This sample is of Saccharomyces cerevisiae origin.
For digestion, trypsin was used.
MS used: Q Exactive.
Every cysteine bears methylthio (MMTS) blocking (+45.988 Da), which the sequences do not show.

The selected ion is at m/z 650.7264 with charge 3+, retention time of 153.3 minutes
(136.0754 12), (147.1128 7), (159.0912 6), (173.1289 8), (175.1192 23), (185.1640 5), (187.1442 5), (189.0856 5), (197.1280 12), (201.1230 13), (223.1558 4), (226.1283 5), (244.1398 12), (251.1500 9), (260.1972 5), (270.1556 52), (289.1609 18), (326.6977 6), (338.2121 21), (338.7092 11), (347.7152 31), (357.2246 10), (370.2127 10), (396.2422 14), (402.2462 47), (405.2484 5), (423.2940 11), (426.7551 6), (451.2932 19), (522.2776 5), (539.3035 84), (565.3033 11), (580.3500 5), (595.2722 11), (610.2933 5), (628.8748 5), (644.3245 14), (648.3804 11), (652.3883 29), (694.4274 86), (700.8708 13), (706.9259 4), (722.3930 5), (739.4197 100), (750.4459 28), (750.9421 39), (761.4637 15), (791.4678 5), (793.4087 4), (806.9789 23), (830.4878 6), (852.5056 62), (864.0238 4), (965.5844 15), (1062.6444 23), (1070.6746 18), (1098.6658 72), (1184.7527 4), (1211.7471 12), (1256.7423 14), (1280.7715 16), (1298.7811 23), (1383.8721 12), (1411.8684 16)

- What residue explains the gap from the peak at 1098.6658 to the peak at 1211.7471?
  A gap of 113.0813 fits leucine or isoleucine (L/I), residue mass 113.0841.

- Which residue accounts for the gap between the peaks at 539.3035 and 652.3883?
  The gap comes to 113.0848. The residue that fits is leucine or isoleucine (L/I), residue mass 113.0841.

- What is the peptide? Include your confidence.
  [Gln->pyro-Glu]-QILISRPPPLLSIHINR
Assignment confidence: secure

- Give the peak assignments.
  739.4197 is y6; 694.4274 is b6; 539.3035 is y4; 1098.6658 is b10; 852.5056 is y7; 270.1556 is y4 2+; 402.2462 is y3; 750.9421 is y13 2+ isotope; 347.7152 is b6 2+; 652.3883 is y5; 750.4459 is y13 2+; 1062.6444 is y9; 806.9789 is y14 2+; 175.1192 is y1; 1298.7811 is b12; 338.2121 is b3; 451.2932 is b4; 1070.6746 is a10; 289.1609 is y2; 1280.7715 is b12-H2O; 1411.8684 is b13; 965.5844 is y8; 396.2422 is b7 2+; 1256.7423 is y11; 201.1230 is internal IS; 244.1398 is internal SR; 197.1280 is a2; 1211.7471 is b11; 1383.8721 is a13; 423.2940 is a4; 338.7092 is b6-H2O 2+; 370.2127 is y6 2+; 357.2246 is internal ISR; 251.1500 is internal IH; 173.1289 is internal IS-CO; 326.6977 is y5 2+; 426.7551 is y7 2+; 628.8748 is y11 2+; 580.3500 is y10 2+; 522.2776 is y4-NH3; 722.3930 is y6-NH3; 226.1283 is internal SR-H2O; 405.2484 is internal PPPL; 791.4678 is b7; 706.9259 is y12 2+; 223.1558 is internal IH-CO